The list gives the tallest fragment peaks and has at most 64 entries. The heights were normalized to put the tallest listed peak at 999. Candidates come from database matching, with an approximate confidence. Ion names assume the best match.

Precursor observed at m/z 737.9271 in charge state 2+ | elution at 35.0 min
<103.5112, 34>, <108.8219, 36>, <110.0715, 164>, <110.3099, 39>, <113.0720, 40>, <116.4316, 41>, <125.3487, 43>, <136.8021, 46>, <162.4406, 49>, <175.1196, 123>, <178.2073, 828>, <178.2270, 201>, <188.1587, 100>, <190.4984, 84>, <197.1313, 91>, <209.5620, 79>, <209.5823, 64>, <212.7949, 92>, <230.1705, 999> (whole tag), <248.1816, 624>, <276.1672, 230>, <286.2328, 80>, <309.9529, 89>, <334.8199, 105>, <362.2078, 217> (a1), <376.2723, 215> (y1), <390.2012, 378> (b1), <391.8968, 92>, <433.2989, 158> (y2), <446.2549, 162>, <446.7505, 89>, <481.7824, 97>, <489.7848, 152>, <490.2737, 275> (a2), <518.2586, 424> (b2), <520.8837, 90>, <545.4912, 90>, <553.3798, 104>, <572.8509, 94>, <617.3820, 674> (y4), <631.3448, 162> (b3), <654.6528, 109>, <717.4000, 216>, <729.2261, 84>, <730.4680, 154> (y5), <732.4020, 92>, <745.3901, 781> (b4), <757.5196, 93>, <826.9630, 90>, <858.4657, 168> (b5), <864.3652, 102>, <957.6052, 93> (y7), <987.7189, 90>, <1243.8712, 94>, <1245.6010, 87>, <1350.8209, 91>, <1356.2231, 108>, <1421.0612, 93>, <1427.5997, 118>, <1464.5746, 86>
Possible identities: {"[+229.1629]-C[+57.0215]QLNLPSGK[+229.1629]": "99%"}
Precursor error: +1.2 ppm
Measured neutral mass: 1473.840 Da

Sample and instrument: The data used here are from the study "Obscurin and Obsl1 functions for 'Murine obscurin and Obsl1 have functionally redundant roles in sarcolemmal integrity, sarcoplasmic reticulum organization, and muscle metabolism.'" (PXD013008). The biological source of the sample is Mus musculus. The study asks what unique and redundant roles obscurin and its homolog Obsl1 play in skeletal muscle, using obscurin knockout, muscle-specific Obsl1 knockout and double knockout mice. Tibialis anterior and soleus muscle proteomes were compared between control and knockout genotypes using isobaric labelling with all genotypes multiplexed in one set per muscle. Sample details: run type: fraction series; material: soleus muscle. The digest was prepared with trypsin. Setup: LTQ Orbitrap Elite, HCD.